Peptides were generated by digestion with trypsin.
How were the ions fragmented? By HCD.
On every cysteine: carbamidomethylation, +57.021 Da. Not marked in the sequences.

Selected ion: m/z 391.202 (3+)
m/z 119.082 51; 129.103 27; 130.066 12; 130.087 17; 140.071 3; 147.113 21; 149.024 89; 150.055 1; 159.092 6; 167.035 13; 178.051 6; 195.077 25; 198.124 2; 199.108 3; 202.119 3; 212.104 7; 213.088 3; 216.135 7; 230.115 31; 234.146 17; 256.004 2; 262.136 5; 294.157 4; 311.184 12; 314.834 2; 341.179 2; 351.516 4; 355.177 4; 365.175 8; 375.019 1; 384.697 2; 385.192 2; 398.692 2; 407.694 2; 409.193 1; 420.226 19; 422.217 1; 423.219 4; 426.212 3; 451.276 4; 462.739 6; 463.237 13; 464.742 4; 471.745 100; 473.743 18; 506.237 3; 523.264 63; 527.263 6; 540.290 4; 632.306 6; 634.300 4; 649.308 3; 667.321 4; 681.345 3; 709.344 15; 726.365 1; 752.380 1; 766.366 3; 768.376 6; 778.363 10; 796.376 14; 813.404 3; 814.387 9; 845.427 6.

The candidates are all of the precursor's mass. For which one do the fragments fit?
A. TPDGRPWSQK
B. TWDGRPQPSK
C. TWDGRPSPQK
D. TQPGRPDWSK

Answer: D (TQPGRPDWSK). Match counts for b and y ions: 3 for A, 2 for B, 1 for C and 9 for D.

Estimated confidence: high
Annotation: 471.75: y8++; 523.26: b5-NH3; 230.12: b2; 129.10: y1-H2O; 147.11: y1; 420.23: y3; 130.09: y1-NH3; 234.15: y2; 709.34: PGRPDW internal; 463.24: y8-NH3++; 311.18: PGR internal; 212.10: b2-H2O; 216.14: y2-H2O; 159.09: immonium W; 845.43: y7; 462.74: y8-H2O++; 527.26: y9-NH3++; 632.31: y5; 262.14: b5-NH3++; 540.29: b5; 423.22: y7++; 426.21: GRPD internal; 202.12: a2; 213.09: b2-NH3; 314.83: y8+++